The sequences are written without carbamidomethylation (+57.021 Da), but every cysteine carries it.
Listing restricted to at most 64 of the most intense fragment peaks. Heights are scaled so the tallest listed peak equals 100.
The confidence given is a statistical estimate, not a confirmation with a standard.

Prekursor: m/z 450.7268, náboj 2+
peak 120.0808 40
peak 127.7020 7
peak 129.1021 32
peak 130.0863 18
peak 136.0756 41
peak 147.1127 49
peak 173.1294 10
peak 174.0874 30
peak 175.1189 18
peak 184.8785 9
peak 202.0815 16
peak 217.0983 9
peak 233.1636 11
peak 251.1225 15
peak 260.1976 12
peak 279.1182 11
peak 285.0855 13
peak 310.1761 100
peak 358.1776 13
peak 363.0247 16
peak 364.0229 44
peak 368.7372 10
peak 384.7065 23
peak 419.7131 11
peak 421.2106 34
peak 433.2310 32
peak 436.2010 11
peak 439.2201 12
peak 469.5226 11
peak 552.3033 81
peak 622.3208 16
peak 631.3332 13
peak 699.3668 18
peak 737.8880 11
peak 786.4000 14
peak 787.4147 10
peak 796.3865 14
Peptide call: NSFLEYK, 99%
PTMs: none
Chemical formula: C42H61N9O13
Precursor mass error: +0.2 ppm
Species: Trichoplusia ni
Fragment matches:
imm(F): 120.0808
y1-H2O: 129.1021
y1-NH3: 130.0863
imm(Y): 136.0756
y1: 147.1127
a2: 174.0874
b2: 202.0815
y2: 310.1761
y6-H2O²⁺: 384.7065
y3-H2O: 421.2106
y3: 439.2201
y4: 552.3033
y5: 699.3668
y6: 786.4000

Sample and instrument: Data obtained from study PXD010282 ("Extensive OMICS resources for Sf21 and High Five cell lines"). The study covers Spodoptera frugiperda and Trichoplusia ni. Recorded for this sample: strain: High Five; material: cells; extract: tryptic peptides, high pH reversed-phase prefractionated; method: MaxQuant Andromeda peak list, HCD FTMS. The protein sample was treated with trypsin for digestion. Fragment peaks have been charge-reduced to 1+ wherever their charge could be determined.